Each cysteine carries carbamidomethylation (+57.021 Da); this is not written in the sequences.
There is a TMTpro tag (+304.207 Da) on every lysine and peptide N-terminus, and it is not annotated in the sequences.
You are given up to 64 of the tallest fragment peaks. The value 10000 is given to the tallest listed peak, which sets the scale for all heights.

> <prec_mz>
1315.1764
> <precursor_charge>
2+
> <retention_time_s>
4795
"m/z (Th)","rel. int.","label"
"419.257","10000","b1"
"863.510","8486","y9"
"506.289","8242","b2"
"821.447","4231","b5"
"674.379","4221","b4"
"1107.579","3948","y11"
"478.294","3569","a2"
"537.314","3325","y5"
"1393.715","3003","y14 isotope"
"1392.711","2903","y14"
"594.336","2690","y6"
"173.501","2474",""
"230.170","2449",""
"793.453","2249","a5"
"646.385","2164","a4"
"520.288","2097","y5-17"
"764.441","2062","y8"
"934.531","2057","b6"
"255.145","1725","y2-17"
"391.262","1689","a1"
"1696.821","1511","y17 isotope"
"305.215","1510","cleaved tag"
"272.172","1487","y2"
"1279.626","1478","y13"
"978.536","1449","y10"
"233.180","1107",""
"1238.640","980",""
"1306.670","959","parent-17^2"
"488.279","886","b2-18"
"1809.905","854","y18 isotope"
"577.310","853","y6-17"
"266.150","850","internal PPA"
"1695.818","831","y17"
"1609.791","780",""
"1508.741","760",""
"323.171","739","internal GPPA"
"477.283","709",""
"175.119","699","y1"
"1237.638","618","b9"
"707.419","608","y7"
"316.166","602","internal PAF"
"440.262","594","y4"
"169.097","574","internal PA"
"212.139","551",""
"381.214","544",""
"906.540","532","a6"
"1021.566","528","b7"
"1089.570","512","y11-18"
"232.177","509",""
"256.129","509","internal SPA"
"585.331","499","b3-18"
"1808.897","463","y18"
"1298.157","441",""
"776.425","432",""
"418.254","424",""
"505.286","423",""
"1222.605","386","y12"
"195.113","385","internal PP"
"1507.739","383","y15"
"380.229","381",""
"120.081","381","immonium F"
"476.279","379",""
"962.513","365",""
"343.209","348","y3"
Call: NSPAFLSTDLGDEDVGLGPPAPR
Est. probability: 99%
Mods: only the fixed ones | Elemental formula: C109[13C]7H182N28[15N]2O39 | Calculated mass: 2628.3356 Da | Precursor error: +1.0 ppm | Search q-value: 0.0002 | Precursor neutral mass: 2628.338 Da | Order taken from the database: P3-A4

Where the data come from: Sample: Rattus norvegicus. Conditions of this sample: material: whole brain. Protein cleavage by trypsin. The instrument in this experiment was Orbitrap Fusion; ions were fragmented by HCD.